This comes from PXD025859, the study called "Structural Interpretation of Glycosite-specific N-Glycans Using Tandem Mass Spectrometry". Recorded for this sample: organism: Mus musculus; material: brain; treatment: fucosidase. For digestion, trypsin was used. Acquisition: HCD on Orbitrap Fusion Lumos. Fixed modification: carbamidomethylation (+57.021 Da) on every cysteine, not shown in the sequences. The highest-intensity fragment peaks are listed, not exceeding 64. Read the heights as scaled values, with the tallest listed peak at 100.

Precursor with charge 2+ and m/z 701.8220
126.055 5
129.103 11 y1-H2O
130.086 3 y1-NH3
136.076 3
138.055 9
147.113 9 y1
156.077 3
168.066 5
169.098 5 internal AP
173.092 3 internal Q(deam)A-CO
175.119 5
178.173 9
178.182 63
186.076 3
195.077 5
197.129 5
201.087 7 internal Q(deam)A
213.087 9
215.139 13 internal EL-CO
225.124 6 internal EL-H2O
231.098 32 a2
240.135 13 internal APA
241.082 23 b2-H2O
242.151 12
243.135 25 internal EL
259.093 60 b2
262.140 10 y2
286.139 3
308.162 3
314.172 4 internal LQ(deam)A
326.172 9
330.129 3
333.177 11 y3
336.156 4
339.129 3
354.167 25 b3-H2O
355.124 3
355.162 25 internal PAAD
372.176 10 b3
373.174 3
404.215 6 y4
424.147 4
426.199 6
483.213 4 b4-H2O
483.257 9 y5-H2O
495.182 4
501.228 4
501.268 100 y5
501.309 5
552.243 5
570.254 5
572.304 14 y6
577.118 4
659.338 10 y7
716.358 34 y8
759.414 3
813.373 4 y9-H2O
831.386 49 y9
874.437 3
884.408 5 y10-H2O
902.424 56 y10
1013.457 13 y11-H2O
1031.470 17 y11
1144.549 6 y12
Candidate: EELQ(deam)AN(deam)GSAPAADK (confidence 99%)
Intensity explained: 75%
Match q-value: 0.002